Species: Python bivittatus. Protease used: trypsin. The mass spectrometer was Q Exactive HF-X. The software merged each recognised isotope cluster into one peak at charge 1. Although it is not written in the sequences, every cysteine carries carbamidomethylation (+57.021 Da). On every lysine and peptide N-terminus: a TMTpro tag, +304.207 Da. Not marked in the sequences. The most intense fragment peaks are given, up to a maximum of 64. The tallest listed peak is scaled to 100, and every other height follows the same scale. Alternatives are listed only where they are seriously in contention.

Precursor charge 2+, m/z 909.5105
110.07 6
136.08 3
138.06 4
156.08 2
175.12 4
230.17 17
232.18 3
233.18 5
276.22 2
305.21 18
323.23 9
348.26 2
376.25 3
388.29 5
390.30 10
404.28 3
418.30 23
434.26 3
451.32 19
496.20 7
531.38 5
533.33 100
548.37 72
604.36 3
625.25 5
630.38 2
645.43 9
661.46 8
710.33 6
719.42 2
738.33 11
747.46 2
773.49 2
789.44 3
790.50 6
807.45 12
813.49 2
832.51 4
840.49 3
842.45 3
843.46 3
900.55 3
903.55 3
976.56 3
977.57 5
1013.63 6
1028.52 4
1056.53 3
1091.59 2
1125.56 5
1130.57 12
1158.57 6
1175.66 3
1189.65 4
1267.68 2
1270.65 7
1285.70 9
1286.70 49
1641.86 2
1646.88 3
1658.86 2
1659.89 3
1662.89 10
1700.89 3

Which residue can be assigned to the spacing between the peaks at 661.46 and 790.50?
gap=129.04; residue=glutamate (E); residue mass=129.04

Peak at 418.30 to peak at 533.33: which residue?
Between the peaks lies a gap of 115.03, matching aspartate (D), for which the residue mass is 115.03.

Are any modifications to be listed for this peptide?
No, none to report.

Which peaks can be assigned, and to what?
y1	451.32
y2	548.37
y3	661.46
y4	790.50
y6	976.56
y7	1091.59
y9	1285.70
b1	418.30
b2	533.33
b3	630.38
b5	842.45
b7	1028.52
b9	1270.65
y9-H2O	1267.68
a1	390.30
int. PPDAD	496.20
int. PPDADE	625.25
tag ion	305.21
b5 13C	843.46

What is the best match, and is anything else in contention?
LDPPDADELPK (confident, 99%)

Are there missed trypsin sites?
Zero missed sites.

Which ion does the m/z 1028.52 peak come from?
The peak at m/z 1028.52 is the ion b7, which here means the first 7 residues (LDPPDAD), charge 1+.